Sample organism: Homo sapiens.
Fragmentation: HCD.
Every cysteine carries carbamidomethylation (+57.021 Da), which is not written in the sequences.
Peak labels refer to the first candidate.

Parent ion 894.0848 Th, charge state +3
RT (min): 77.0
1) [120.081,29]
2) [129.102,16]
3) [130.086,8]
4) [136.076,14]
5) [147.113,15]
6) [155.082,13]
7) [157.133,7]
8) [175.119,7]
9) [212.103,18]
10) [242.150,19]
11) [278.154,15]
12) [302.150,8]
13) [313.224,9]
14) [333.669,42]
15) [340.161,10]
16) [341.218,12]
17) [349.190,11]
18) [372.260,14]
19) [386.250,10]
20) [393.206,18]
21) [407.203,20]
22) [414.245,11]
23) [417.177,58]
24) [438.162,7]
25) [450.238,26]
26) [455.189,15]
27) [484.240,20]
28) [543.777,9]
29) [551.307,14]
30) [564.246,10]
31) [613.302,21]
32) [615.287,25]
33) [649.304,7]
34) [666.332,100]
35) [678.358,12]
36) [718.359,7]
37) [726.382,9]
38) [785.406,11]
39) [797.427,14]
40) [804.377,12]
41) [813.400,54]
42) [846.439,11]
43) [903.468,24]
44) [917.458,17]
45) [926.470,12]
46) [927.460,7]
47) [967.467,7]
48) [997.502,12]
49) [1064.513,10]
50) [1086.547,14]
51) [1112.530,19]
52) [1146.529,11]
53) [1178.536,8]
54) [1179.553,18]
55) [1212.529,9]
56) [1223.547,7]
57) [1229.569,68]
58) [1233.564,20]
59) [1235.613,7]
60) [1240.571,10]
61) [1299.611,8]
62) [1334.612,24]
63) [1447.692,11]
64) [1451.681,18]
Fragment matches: 120.081: imm. F, 129.102: y1-18, 130.086: y1-17, 136.076: imm. Y, 147.113: y1, 155.082: PG internal, 212.103: PN internal, 278.154: y2, 302.150: FPG internal, 333.669: b6(2+), 340.161: PNQ internal, 349.190: y3, 386.250: a4, 407.203: b7(2+), 414.245: b4, 417.177: DFPG internal, 450.238: y4, 455.189: DPNQ internal, 484.240: b9(2+), 551.307: b5, 613.302: y5, 615.287: b11(2+), 649.304: b6-17, 666.332: b6, 726.382: y6, 785.406: a7, 797.427: y7, 813.400: b7, 926.470: y8, 967.467: b9, 997.502: y9, 1112.530: y10, 1229.569: b11, 1451.681: y13
Proposed sequence: RGSIHDFPGFDPNQDAEALYTAMK
Estimated probability: 99%
Elemental formula: C118H174N32O38S | Error: -2.3 ppm | Share of listed intensity explained: 68% | Organism: Homo sapiens